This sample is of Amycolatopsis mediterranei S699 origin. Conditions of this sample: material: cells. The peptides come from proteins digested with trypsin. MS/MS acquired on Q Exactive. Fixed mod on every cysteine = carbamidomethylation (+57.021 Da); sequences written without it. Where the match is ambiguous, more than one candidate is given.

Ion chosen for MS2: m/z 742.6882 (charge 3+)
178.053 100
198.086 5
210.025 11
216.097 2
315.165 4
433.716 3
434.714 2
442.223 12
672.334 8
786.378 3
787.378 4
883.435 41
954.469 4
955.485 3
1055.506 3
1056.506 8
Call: GSAVNQDGASNGLTAPNGPSQQR
Estimated confidence: 0.90
Not ruled out: -
PTMs: none
Calculated mass: 2225.0421 Da
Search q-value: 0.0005
Precursor neutral mass: 2225.043 Da
Residues the ladder does not order: G1-A3, N5-L13, G18-R23
Peak assignments: {"b3-H2O": 198.086, "b3": 216.097, "b4": 315.165, "y8-NH3^2": 433.716, "y8^2": 442.223, "y6": 672.334, "y7": 786.378, "y8": 883.435, "y9": 954.469, "y10": 1055.506}